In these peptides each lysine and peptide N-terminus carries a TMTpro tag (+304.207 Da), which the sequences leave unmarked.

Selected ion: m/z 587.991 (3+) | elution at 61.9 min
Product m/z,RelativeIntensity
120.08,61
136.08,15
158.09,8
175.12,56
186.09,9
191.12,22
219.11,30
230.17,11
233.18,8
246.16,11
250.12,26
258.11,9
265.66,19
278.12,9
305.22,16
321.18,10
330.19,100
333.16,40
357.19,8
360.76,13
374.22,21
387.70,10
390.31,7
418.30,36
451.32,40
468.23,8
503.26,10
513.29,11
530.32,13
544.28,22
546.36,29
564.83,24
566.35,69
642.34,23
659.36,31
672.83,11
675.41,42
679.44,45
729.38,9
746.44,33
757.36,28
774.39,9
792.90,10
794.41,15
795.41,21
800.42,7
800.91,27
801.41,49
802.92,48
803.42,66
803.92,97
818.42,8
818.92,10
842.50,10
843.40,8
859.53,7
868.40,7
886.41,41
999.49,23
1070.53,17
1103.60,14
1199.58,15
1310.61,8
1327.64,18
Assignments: {"175.12": "y1 +R", "246.16": "y2 +A", "374.22": "y3 +Q", "530.32": "y4 +R", "265.66": "y4++", "659.36": "y5 +E", "330.19": "y5++", "774.39": "y6 +D", "387.70": "y6++", "544.28": "y9++ +ALE", "672.83": "y11++ +QE", "418.30": "b1 +L", "546.36": "b2 +Q", "675.41": "b3 +E", "746.44": "b4 +A", "859.53": "b5 +L", "1103.60": "b7 +ED", "158.09": "y1-NH3", "357.19": "y3-NH3", "513.29": "y4-NH3", "642.34": "y5-NH3", "321.18": "y5-H2O++", "757.36": "y6-NH3", "886.41": "y7-NH3", "999.49": "y8-NH3", "1070.53": "y9-NH3", "1199.58": "y10-NH3", "1327.64": "y11-NH3", "842.50": "b5-NH3", "390.31": "a1", "258.11": "QE internal", "305.22": "whole tag"}
Assignment: LQEALEDERQAR
Posterior probability: 0.99
Not ruled out: none
PTMs: only the fixed ones
Formula: C67[13C]7H125N21[15N]2O26
Monoisotopic mass: 1760.9342 Da
Explained intensity: 46%
Bonds covered: 11 of 11
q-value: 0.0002
Source protein: Switch-associated protein 70 (Swap70, Q6A028)
Neutral mass: 1760.951 Da

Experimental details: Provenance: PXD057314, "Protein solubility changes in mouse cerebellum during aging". Derived from Mus musculus. Digestion was done with trypsin. Run on Orbitrap Exploris 480, fragmented with HCD.